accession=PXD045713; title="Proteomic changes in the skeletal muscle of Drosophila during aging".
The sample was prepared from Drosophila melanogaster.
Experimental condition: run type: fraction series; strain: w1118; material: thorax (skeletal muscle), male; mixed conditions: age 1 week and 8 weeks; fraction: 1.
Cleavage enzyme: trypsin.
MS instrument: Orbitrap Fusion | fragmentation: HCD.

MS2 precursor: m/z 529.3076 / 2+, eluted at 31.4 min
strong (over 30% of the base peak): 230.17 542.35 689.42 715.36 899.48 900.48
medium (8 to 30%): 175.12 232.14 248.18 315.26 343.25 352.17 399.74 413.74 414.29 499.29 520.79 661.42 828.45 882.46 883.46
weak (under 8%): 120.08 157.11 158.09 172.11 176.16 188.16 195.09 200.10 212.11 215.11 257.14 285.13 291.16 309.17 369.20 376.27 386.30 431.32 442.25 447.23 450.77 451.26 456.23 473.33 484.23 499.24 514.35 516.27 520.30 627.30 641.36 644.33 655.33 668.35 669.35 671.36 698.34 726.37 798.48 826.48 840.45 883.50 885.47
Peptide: (+229.16)-IAQFHGR
Confidence: 99%
Modifications: a TMT 6/10/11-plex tag on the N-terminus
Intensity explained: 61%
Cleavages seen: 6 of 6
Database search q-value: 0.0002
Observed mass: 1056.601 Da
What each peak is:
230.17: tag ion
542.35: b3
689.42: b4
715.36: y6
175.12: y1
520.79: parent-17^2+
343.25: b1
315.26: a1
414.29: b2
661.42: a4
352.17: y3-17
232.14: y2
413.74: b5^2+
826.48: b5
369.20: y3
644.33: y5
516.27: y4
514.35: a3
698.34: y6-17
120.08: F immonium
158.09: y1-17
442.25: b6^2+
285.13: int(FH)
195.09: int(HG)
798.48: a5
499.24: y4-17
520.30: parent-18^2+
883.50: b6
257.14: int(FH-28)
484.23: int(AQFH)
172.11: int(AQ-28)
627.30: y5-17
157.11: y1-18
215.11: y2-17
386.30: a2
200.10: int(AQ)